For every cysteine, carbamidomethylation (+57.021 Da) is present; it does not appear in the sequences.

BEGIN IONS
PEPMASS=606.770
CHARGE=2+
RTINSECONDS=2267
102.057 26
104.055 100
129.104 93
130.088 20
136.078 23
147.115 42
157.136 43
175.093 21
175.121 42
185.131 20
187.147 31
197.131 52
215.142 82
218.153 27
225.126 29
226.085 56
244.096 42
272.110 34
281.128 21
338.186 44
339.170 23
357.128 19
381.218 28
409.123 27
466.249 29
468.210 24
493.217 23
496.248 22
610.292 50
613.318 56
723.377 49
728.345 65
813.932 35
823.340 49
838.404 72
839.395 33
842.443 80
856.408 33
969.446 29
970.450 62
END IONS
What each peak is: 147.115 y1+ +K; 218.153 y2+ +A; 381.218 y3+ +Y; 496.248 y4+ +D; 610.292 y5+ +N; 723.377 y6+ +L; 838.404 y7+ +D; 969.446 y8+ +M; 244.096 b2+ +EN; 129.104 y1-H2O+; 130.088 y1-NH3+; 226.085 b2-H2O+; 357.128 b3-H2O+; 102.057 a1+; 104.055 imm(M); 136.078 imm(Y)
Possible identities:
  ENMDLNDYAK [0.99]
PTMs: none
Theoretical neutral mass: 1211.5129 Da
Share of listed intensity explained: 42%
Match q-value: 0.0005
Protein: Ribosomal protein L11 methyltransferase (prmA, A0AAW8RA66)
Residues: 216-225
Organism: Carnobacterium divergens
Measured neutral mass: 1211.525 Da
Order taken from the database: E1-N2
Likely interfering peptide: ELNQDFQYR (2+), giving 175.121 y1+; 338.186 y2+; 466.249 y3+; 613.318 y4+; 728.345 y5+; 856.408 y6+; 970.450 y7+

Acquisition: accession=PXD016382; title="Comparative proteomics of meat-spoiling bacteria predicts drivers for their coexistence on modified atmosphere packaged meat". Sample details: material: bacterial cells; medium: meat simulation medium; time: exponential growth phase. Digestion of the proteins employed trypsin. The measurements used Q Exactive HF-X as the mass spectrometer and HCD for fragmentation.